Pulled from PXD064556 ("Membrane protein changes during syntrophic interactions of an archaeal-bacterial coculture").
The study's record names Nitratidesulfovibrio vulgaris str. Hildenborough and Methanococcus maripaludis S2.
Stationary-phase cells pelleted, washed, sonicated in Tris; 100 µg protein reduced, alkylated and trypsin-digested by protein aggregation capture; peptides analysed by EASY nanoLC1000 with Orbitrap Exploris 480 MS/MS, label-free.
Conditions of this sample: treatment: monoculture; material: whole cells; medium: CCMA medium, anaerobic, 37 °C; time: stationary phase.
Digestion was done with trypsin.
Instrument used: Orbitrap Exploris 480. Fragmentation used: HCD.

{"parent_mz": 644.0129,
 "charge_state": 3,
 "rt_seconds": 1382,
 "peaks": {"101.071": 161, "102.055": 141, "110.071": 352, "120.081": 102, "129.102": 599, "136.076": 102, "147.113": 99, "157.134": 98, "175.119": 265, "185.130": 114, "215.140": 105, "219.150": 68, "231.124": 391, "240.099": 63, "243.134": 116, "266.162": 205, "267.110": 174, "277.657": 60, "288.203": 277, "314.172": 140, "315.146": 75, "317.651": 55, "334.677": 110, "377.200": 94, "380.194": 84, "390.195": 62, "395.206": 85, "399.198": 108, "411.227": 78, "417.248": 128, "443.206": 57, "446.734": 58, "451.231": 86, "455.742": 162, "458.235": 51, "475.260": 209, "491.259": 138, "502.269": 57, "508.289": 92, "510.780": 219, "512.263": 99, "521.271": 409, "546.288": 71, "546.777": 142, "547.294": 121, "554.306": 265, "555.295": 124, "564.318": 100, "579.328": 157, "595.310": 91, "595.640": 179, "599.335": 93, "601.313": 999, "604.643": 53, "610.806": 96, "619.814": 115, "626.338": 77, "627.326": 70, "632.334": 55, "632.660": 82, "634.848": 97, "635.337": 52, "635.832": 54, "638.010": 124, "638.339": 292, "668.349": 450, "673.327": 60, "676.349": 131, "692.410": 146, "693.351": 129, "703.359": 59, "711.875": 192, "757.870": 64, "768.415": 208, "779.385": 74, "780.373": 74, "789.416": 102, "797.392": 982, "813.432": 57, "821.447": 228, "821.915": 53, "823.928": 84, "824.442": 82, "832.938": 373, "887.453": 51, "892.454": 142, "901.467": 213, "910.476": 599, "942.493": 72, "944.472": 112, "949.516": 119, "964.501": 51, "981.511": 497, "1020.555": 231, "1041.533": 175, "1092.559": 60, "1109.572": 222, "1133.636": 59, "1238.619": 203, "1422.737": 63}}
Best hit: KHEIAIEQAIENHEIR (99%)
Modified residues: none; Elemental formula: C83H136N26O27; Calculated monoisotopic mass: 1929.0068 Da; Mass error: +5.2 ppm; Backbone bonds with an ion: 15 of 15; Species: Methanococcus maripaludis
What each peak is: 175.119 = y1 +R, 288.203 = y2 +I, 417.248 = y3 +E, 554.306 = y4 +H, 277.657 = y4^2, 668.349 = y5 +N, 334.677 = y5^2, 797.392 = y6 +E, 399.198 = y6^2, 910.476 = y7 +I, 455.742 = y7^2, 981.511 = y8 +A, 491.259 = y8^2, 1109.572 = y9 +Q, 555.295 = y9^2, 1238.619 = y10 +E, 619.814 = y10^2, 676.349 = y11^2 +I, 1422.737 = y12 +A, 711.875 = y12^2, 768.415 = y13^2 +I, 832.938 = y14^2 +E, 901.467 = y15^2 +H, 601.313 = y15^3, 266.162 = b2 +KH, 395.206 = b3 +E, 508.289 = b4 +I, 579.328 = b5 +A, 692.410 = b6 +I, 821.447 = b7 +E, 411.227 = b7^2, 949.516 = b8 +Q, 475.260 = b8^2, 1020.555 = b9 +A, 510.780 = b9^2, 1133.636 = b10 +I, 821.915 = b14^2, 779.385 = y6-H2O, 780.373 = y6-NH3, 390.195 = y6-H2O^2, 892.454 = y7-H2O, 446.734 = y7-H2O^2, 1092.559 = y9-NH3, 546.288 = y9-H2O^2, 546.777 = y9-NH3^2, 610.806 = y10-H2O^2, 703.359 = y12-NH3^2, 823.928 = y14-H2O^2, 377.200 = b3-H2O, 502.269 = b9-NH3^2, 638.010 = prec-H2O^3, 638.339 = prec-NH3^3, 157.134 = internal-IA-CO, 185.130 = internal-IA, 215.140 = internal-EI-CO, 243.134 = internal-EI, 267.110 = internal-HE, 314.172 = internal-EIA, 380.194 = internal-HEI, 451.231 = internal-HEIA, 101.071 = Imm-Q, 102.055 = Imm-E, 110.071 = Imm-H